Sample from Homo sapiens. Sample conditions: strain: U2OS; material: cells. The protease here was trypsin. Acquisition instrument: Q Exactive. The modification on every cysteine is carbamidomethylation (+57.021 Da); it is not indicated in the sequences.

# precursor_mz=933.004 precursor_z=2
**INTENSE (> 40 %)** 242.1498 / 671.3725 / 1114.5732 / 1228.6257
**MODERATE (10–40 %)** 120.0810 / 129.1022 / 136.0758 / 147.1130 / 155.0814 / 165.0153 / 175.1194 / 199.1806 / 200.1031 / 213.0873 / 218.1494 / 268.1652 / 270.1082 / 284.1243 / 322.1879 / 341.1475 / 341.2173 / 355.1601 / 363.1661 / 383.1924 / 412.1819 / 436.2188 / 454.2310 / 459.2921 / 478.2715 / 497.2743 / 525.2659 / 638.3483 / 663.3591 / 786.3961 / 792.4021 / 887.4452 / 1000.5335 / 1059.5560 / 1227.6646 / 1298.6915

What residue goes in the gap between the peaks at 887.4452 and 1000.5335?
gap=113.0883; residue=leucine or isoleucine (L/I); residue mass=113.0841

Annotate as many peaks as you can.
147.11 y1; 218.15 y2; 459.29 y5; 671.37 y7; 786.40 y8; 887.45 y9; 1000.53 y10; 1114.57 y11; 1227.66 y12; 1298.69 y13; 638.35 b7; 129.10 y1-H2O; 478.27 b5-H2O; 199.18 a2; 155.08 internal GP; 213.09 internal PD; 242.15 internal GAL; 268.17 internal LGP; 270.11 internal GPD; 284.12 internal PDA; 341.15 internal GPDA; 341.22 internal INL; 355.16 internal PDAA; 383.19 internal LGPD; 454.23 internal PDGAL; 525.27 internal PDGALA

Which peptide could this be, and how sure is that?
* LLGPDAAINLTDPDGALAK 0.99

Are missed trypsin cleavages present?
Count: 0.

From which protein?
Dynactin subunit 2 (DCTN2, Q13561), residues 157 to 175.